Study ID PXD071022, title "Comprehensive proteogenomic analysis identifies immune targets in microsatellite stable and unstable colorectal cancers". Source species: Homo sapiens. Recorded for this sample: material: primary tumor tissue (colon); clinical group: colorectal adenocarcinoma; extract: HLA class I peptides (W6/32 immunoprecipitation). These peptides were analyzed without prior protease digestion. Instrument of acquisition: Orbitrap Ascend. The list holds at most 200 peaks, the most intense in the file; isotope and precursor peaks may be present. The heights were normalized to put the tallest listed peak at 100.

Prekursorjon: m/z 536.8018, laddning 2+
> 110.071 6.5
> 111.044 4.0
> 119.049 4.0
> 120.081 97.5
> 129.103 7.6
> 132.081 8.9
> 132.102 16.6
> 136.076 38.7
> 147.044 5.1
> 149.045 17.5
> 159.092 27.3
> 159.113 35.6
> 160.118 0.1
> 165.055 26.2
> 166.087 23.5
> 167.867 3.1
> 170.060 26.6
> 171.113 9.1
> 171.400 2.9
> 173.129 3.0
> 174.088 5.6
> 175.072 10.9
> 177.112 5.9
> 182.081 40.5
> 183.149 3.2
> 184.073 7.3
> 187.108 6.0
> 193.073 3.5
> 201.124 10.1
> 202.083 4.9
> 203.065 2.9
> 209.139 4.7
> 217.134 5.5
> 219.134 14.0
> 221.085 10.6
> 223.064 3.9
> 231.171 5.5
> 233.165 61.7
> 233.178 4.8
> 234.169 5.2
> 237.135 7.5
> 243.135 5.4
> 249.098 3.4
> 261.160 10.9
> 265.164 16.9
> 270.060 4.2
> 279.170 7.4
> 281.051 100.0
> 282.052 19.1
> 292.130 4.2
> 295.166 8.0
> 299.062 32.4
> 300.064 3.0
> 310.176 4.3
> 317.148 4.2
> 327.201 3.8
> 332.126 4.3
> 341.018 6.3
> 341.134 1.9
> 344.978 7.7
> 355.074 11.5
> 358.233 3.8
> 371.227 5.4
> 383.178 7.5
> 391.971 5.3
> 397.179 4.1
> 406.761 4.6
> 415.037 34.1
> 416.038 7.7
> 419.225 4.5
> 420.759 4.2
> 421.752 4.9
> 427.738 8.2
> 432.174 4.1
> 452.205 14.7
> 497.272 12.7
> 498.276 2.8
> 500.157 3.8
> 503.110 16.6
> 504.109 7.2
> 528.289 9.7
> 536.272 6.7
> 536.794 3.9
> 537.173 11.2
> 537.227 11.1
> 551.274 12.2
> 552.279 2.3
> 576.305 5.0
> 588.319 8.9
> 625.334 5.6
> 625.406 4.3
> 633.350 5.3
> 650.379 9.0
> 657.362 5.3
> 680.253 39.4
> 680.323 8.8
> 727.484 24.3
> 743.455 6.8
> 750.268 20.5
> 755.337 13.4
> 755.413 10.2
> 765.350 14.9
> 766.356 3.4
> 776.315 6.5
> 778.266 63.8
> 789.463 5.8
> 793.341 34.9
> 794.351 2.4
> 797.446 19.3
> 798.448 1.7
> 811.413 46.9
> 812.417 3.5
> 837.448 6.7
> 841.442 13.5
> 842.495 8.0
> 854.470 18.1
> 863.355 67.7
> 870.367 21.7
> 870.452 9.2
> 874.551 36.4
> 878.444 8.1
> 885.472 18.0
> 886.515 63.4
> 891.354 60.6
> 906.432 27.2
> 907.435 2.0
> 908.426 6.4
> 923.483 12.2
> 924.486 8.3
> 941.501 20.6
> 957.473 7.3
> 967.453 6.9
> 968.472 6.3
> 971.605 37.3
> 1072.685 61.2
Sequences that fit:
  WPRPIFGSL, confident, 99%
Chemical formula: C53H77N13O11
Theoretical neutral mass: 1071.5866 Da
Precursor mass error: +2.3 ppm
Share of listed intensity explained: 18%
Cleavages seen: 6 of 8
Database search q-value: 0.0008
Protein: Serine/threonine-protein kinase Nek9 (NEK9, Q8TD19)
Organism: Homo sapiens
Observed mass: 1071.589 Da
Identified fragments:
y1	132.102
y2	219.134
y7	789.463
y8	886.515
b5	650.379
b6	797.446
b7	854.470
b7++	427.738
b8	941.501
y2-H2O	201.124
b7-NH3	837.448
b7-NH3++	419.225
b8-H2O	923.483
parent-NH3++	528.289
imm. F	120.081
imm. W	159.092
b6 iso1	798.448
b8-H2O iso1	924.486